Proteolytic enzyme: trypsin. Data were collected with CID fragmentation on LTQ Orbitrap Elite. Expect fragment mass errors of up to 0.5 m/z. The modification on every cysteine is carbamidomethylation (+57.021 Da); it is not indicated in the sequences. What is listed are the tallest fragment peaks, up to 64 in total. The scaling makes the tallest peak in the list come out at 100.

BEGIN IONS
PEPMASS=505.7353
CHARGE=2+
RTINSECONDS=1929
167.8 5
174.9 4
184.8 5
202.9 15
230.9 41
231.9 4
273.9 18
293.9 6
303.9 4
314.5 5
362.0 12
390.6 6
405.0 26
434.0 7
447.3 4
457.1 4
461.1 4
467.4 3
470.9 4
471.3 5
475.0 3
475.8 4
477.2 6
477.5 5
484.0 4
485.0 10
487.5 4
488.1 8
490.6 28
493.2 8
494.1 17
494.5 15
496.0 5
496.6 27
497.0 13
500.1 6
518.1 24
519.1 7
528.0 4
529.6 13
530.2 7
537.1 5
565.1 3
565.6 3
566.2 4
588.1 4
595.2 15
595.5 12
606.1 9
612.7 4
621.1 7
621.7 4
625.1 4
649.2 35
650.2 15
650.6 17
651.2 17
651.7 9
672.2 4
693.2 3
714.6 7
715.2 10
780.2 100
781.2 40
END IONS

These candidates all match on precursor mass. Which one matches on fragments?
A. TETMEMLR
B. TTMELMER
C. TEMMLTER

Candidate C: TEMMLTER.

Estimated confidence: 0.99
Fragment assignments: 174.9 = y1; 303.9 = y2; 405.0 = y3; 518.1 = y4; 649.2 = y5; 780.2 = y6; 390.6 = y6++; 230.9 = b2; 362.0 = b3; 606.1 = b5; 500.1 = y4-H2O; 475.0 = b4-H2O; 588.1 = b5-H2O; 202.9 = a2; 496.6 = prec-H2O++; 519.1 = y4 isotope; 650.2 = y5 isotope; 781.2 = y6 isotope